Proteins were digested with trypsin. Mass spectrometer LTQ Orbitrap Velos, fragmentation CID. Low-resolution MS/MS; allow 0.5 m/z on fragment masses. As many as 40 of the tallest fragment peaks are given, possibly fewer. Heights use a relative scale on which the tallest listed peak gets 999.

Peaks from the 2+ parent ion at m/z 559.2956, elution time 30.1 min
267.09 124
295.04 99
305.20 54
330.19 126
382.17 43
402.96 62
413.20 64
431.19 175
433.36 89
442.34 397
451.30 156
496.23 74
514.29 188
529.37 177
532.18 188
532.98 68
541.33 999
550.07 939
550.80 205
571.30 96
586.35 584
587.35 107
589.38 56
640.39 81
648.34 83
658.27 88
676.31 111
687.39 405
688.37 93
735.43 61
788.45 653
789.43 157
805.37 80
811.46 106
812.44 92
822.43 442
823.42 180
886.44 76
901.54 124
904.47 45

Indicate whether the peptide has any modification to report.
Modifications to report: none.

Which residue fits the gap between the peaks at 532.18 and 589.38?
Between the peaks lies a gap of 57.20, matching glycine (G), for which the residue mass is 57.02.

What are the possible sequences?
TDITTGSPIGR (0.99)

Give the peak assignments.
442.34 y4 | 529.37 y5 +S | 586.35 y6 +G | 687.39 y7 +T | 788.45 y8 +T | 901.54 y9 +I | 451.30 y9^2+ | 330.19 b3 +TDI | 431.19 b4 +T | 532.18 b5 +T | 589.38 b6 +G | 676.31 b7 +S | 886.44 b9 +PI | 413.20 b4-H2O | 514.29 b5-H2O | 571.30 b6-H2O | 658.27 b7-H2O | 648.34 a7 | 550.07 p-H2O^2+ | 532.98 b5 13C | 587.35 y6 13C | 688.37 y7 13C | 789.43 y8 13C

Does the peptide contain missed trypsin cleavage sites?
No, none.

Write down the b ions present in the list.
b3, b4, b5, b6, b7 and b9.

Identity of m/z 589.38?
m/z 589.38 is labelled b6, which refers to the first 6 residues (TDITTG), charge 1+.